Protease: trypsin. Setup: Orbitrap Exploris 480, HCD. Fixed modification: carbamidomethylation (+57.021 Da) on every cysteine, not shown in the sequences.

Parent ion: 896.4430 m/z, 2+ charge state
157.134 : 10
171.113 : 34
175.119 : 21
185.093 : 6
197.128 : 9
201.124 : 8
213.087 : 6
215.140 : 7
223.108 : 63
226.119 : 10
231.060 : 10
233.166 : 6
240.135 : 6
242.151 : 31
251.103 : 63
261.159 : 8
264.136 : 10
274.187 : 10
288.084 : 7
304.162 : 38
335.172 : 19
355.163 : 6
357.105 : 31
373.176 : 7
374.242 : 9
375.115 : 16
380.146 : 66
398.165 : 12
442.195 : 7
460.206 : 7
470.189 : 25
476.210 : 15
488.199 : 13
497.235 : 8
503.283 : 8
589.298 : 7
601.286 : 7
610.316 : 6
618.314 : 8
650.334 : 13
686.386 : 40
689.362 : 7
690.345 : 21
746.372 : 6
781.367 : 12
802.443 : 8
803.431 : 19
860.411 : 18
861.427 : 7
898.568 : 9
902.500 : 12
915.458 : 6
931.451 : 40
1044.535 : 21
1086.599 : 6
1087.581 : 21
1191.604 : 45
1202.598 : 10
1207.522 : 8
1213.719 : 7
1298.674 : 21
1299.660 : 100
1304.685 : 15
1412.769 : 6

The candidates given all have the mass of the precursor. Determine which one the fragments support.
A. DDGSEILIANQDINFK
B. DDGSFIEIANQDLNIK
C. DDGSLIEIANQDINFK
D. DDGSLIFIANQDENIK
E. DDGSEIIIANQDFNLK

Answer: D

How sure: 99%
Identified fragments: 231.060 = b_2 | 288.084 = b_3 | 357.105 = b_4-H2O | 374.242 = y_3 | 375.115 = b_4 | 460.206 = a_5 | 470.189 = b_5-H2O | 488.199 = b_5 | 503.283 = y_4 | 601.286 = b_6 | 618.314 = y_5 | 746.372 = y_6 | 860.411 = y_7 | 861.427 = b_8 | 931.451 = y_8 | 1044.535 = y_9 | 1191.604 = y_10 | 1304.685 = y_11